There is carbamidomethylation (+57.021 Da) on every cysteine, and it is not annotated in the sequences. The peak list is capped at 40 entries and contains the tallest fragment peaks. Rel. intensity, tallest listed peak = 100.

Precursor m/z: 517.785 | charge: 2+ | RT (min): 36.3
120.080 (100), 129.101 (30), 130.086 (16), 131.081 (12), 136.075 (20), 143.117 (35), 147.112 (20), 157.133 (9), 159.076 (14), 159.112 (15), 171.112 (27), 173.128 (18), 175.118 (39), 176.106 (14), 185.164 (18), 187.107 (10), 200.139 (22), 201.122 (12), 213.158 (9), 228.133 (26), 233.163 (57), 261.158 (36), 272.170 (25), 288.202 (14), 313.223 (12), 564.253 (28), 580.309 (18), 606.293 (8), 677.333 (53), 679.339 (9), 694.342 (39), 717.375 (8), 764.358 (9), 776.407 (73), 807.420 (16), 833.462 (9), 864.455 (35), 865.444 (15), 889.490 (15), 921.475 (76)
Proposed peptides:
1. LGGLNYELR 99%
Modifications: none
Chemical formula: C46H75N13O14
Monoisotopic mass: 1033.5556 Da
Explained intensity: 34%
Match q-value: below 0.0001
Protein match: Piwi-like protein (sago-1, A0A0T7CIX3)
Residues: 604-612
Species: Caenorhabditis elegans
Marked peaks:
m/z 921.475: y8
m/z 694.342: y5
m/z 175.118: y1
m/z 143.117: a2
m/z 864.455: y7
m/z 171.112: b2
m/z 228.133: b3
m/z 200.139: a3
m/z 136.075: Y immonium
m/z 580.309: y4
m/z 288.202: y2

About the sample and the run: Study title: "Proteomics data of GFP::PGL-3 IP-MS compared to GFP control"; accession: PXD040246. Material from Caenorhabditis elegans was analysed. The sample: material: embryos; treatment: heat stress (26 °C); extract: GFP-Trap immunoprecipitation. The sample was digested using trypsin. The spectra come from Orbitrap Exploris 480, and fragmentation was by HCD.